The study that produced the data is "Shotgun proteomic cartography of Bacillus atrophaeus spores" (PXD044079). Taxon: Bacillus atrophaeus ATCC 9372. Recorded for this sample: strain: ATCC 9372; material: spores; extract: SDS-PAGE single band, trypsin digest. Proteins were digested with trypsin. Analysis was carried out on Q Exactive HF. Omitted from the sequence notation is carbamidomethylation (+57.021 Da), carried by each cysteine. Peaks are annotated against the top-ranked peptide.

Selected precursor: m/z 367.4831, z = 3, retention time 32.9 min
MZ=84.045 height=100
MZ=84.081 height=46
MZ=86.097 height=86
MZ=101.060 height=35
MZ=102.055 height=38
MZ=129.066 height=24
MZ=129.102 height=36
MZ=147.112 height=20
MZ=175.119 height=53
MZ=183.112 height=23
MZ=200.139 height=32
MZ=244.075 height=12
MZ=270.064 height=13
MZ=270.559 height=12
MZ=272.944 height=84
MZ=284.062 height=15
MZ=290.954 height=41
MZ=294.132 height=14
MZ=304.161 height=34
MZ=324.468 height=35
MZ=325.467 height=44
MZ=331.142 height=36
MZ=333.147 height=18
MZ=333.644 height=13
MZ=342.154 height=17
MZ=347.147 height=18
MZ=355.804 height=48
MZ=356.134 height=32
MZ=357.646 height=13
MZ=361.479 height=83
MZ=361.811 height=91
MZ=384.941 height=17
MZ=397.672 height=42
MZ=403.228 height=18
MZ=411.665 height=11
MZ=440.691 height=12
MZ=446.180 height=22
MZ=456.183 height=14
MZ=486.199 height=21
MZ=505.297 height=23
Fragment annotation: y1 = 175.119, y2 = 304.161, y3 = 403.228, y5²⁺ = 342.154, y7²⁺ = 486.199, y7³⁺ = 324.468, y5-H2O²⁺ = 333.147, y5-NH3²⁺ = 333.644, y6-NH3²⁺ = 397.672, a1 = 102.055, prec-H2O³⁺ = 361.479, prec-NH3³⁺ = 361.811, E-H2O immonium = 84.045, L/I immonium = 86.097
Peptide call: ECQELVER with a calcium ion in place of two protons (+37.947 Da); the site is not settled (prob. 90%)
Source protein: Fructose-bisphosphate aldolase (BATR1942_16520, A0ABN3ZGP5)
Species: Bacillus atrophaeus